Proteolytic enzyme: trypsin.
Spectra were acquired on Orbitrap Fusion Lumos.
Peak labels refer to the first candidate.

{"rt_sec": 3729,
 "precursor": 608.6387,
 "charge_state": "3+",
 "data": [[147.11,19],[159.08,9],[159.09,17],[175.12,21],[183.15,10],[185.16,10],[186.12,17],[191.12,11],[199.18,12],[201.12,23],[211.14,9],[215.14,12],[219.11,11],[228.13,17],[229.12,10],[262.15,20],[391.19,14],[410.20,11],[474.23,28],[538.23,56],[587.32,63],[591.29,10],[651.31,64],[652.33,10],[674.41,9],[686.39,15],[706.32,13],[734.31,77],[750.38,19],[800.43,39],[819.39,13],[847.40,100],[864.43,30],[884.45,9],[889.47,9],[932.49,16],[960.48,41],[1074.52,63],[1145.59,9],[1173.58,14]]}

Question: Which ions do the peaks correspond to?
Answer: y1 +R = 175.12, y2 +S = 262.15, y3 +Q(+0.98) = 391.19, y4 +M(+15.99) = 538.23, y5 +L = 651.31, y6 +V = 750.38, y7 +N = 864.43, b6 = 734.31, b7 +I = 847.40, b8 +L = 960.48, b9 +N = 1074.52, b10 +V = 1173.58, y4-CH4SO = 474.23, y5-CH4SO = 587.32, y6-CH4SO = 686.39, y7-CH4SO = 800.43, a2 = 159.08, a8 = 932.49, a10 = 1145.59, internal AF-CO = 191.12, internal AF = 219.11, internal LN = 228.13

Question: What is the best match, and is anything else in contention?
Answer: DAFRDEILNVLM(+15.99)Q(+0.98)SR, very strong, 99%

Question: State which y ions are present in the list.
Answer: y1, y2, y3, y4, y5, y6 and y7.

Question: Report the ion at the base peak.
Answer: m/z 847.40 is identified as b7, representing the first 7 residues (DAFRDEI), charge 1+.

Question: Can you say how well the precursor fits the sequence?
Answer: Calculation gives m/z 608.6367, hence an error of +3.2 ppm.

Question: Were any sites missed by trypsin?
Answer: Missed after R4; count 1.